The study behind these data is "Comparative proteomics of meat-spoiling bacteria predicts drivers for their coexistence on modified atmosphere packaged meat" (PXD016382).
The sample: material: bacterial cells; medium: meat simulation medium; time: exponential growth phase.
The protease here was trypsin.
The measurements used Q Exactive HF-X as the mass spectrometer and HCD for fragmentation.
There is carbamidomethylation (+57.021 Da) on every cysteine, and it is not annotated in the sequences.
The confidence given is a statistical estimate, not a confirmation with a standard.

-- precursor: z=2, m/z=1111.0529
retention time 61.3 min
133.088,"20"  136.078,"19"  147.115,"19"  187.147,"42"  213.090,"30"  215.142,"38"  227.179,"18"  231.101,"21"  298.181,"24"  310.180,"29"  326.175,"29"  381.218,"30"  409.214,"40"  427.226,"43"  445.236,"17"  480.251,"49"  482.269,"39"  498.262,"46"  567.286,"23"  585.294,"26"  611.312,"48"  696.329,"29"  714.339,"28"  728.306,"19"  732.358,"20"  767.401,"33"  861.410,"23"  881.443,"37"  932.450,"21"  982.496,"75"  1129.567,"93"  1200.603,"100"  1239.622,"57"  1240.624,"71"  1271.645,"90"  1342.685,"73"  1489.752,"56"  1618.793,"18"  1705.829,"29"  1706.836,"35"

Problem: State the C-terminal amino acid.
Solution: Lysine, i.e. K.

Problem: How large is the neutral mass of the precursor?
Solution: Neutral mass = 2 × (m/z − 1.00728) = 2220.091 Da.

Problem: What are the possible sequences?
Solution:
1. ETLTASEFAAAFTNGVETAYK, probability 99%

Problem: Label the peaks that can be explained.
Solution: [(136.078, "imm. Y"), (147.115, "y1"), (187.147, "internal TL-CO"), (213.090, "b2-H2O"), (215.142, "internal TL"), (231.101, "b2"), (310.180, "y2"), (326.175, "b3-H2O"), (381.218, "y3"), (427.226, "b4-H2O"), (445.236, "b4"), (482.269, "y4"), (498.262, "b5-H2O"), (585.294, "b6-H2O"), (611.312, "y5"), (714.339, "b7-H2O"), (767.401, "y7"), (861.410, "b8-H2O"), (881.443, "y8"), (932.450, "b9-H2O"), (982.496, "y9"), (1129.567, "y10"), (1200.603, "y11"), (1271.645, "y12"), (1342.685, "y13"), (1489.752, "y14"), (1618.793, "y15"), (1705.829, "y16"), (1706.836, "y16 isotope")]